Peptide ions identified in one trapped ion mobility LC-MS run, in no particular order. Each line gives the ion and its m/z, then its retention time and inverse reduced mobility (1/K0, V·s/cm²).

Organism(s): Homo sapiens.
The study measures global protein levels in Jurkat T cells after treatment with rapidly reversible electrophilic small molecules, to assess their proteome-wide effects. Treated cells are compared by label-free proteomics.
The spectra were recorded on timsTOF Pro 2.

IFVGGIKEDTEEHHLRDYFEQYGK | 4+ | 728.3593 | 33.1 min | 0.939
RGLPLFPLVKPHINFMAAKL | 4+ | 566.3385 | 41.6 min | 0.846
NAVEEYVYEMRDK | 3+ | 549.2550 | 32.1 min | 0.788
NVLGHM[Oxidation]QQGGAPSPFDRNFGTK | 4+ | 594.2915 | 27.1 min | 0.879
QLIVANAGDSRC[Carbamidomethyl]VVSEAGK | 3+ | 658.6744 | 26.6 min | 0.895
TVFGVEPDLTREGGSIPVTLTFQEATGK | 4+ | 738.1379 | 43.0 min | 0.967
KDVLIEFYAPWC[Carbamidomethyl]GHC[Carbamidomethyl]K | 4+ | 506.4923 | 37.6 min | 0.788
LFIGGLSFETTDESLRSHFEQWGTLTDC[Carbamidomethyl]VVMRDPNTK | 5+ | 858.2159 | 46.7 min | 1.026
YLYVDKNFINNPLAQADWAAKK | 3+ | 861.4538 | 38.5 min | 1.005
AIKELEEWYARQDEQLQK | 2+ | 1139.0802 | 33.3 min | 1.216
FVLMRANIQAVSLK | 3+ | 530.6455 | 35.9 min | 0.821
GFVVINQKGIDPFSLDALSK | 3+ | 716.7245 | 43.3 min | 0.865
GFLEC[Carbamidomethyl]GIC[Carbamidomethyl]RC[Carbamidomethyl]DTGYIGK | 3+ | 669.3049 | 31.4 min | 0.855
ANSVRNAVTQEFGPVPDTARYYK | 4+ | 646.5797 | 30.5 min | 0.924
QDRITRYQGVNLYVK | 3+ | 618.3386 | 26.6 min | 0.899
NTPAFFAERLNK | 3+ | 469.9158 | 29.8 min | 0.775
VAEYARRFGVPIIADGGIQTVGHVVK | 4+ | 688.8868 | 35.5 min | 0.981
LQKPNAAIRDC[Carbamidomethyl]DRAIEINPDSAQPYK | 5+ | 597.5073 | 26.4 min | 0.915
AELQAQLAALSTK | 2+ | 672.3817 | 33.9 min | 0.967
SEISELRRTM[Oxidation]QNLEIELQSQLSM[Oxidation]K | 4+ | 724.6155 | 42.0 min | 0.885
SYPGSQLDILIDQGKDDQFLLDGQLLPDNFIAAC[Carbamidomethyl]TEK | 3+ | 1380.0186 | 51.6 min | 1.166
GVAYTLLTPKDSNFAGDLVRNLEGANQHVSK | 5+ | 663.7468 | 41.7 min | 0.910
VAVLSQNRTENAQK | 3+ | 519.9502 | 17.5 min | 0.750
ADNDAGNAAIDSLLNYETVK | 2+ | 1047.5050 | 41.3 min | 1.156
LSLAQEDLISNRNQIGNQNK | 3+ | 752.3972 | 29.9 min | 0.889
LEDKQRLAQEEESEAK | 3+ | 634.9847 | 17.9 min | 0.806
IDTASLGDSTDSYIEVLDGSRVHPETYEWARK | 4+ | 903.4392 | 38.3 min | 1.047
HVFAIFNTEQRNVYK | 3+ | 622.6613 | 30.0 min | 0.875
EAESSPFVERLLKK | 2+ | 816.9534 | 31.3 min | 1.082
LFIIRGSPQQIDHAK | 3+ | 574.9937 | 27.2 min | 0.844
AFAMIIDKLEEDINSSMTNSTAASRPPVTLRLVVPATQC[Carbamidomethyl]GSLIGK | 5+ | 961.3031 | 49.9 min | 1.099
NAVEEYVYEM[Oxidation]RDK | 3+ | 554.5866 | 26.4 min | 0.797
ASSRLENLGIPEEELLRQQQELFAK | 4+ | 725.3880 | 40.1 min | 0.934
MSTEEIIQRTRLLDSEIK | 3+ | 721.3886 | 36.5 min | 0.941
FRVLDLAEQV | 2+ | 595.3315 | 40.5 min | 0.871
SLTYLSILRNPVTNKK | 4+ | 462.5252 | 34.5 min | 0.754
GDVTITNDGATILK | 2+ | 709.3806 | 30.9 min | 0.970
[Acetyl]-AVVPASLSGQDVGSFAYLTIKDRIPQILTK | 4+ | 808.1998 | 49.9 min | 0.997
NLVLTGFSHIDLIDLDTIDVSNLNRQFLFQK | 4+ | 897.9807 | 51.4 min | 1.048
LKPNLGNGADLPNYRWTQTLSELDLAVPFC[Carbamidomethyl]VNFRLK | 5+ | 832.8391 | 48.9 min | 0.969
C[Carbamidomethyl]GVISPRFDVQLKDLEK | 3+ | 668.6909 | 34.6 min | 0.885
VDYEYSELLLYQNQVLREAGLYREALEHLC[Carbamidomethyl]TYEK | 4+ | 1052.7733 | 49.8 min | 1.137
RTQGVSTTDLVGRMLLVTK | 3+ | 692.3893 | 37.4 min | 0.946
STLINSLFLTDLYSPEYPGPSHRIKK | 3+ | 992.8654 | 40.9 min | 1.070
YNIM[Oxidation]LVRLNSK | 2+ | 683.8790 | 30.2 min | 0.976
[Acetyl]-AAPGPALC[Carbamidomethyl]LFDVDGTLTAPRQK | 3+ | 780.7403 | 45.9 min | 1.005
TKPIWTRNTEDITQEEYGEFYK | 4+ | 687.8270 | 31.2 min | 0.863
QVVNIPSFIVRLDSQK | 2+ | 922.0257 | 41.8 min | 1.120
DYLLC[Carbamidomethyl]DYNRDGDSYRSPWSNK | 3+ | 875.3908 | 33.2 min | 0.941
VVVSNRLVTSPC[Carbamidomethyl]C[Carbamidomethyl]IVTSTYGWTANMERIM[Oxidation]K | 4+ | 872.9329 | 38.6 min | 1.048
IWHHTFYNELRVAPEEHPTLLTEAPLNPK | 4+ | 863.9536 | 35.8 min | 1.027
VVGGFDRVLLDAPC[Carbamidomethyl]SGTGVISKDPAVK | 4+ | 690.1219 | 35.8 min | 0.946
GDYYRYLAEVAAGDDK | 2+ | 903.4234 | 35.8 min | 1.108
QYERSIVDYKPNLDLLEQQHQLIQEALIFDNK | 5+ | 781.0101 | 44.6 min | 0.966
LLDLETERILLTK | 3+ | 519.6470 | 38.6 min | 0.796
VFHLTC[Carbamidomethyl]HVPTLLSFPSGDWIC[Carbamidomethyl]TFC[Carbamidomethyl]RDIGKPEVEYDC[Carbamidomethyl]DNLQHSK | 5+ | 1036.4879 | 44.9 min | 1.143
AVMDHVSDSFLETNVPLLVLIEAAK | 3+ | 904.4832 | 55.0 min | 0.992
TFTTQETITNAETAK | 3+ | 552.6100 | 26.3 min | 0.835
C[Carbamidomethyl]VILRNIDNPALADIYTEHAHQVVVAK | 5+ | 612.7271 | 35.3 min | 0.905
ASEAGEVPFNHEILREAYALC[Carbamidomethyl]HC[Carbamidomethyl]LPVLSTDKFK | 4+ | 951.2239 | 43.5 min | 1.095
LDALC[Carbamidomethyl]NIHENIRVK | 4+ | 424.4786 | 27.5 min | 0.720
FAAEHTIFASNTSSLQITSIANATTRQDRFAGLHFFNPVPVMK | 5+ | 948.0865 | 43.6 min | 1.091